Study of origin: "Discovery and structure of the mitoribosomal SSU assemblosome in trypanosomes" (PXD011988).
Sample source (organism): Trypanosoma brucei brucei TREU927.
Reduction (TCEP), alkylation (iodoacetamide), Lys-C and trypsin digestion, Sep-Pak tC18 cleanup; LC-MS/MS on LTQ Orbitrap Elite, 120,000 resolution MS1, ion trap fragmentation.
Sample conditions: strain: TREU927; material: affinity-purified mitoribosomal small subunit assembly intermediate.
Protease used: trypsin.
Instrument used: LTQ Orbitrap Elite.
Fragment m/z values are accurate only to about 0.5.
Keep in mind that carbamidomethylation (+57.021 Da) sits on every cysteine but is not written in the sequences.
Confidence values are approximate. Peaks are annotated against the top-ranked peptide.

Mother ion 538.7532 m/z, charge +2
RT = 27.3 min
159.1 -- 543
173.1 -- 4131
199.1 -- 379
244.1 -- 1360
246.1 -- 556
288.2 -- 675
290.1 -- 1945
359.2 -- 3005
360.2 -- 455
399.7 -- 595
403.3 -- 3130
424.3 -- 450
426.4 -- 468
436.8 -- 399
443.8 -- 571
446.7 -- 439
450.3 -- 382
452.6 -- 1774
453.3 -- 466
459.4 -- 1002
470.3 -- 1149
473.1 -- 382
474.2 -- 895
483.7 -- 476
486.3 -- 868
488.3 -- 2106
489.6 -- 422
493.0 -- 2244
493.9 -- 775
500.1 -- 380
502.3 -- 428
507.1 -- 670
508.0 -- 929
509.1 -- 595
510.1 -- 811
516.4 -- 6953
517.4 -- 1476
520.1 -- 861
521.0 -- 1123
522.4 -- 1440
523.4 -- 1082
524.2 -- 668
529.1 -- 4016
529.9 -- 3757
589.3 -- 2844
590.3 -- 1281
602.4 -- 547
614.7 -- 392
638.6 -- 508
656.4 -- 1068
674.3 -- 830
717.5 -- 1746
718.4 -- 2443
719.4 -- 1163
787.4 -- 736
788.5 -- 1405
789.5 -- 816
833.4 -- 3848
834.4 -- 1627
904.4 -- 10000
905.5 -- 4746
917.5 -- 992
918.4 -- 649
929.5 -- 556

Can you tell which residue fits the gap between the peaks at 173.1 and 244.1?
The residue matching the gap of 71.0 is alanine (A), residue mass 71.0.

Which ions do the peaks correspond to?
290.1 y2; 403.3 y3; 589.3 y4; 718.4 y5; 833.4 y6; 904.4 y7; 173.1 b2; 244.1 b3; 359.2 b4; 674.3 b6; 787.4 b7; 470.3 b5-H2O; 488.3 y8^2+ or b5; 159.1 imm. W; 360.2 b4 isotope; 590.3 y4 isotope; 719.4 y5 isotope; 834.4 y6 isotope; 905.5 y7 isotope

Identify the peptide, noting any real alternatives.
TAADEWLDR
Reliability: very high, 99%
Alternative assignments: n/a

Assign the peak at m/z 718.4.
The peak at m/z 718.4 is the ion y5, which here means the last 5 residues (EWLDR), charge 1+.

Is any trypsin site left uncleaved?
None.

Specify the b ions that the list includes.
b2, b3, b4, b6 and b7.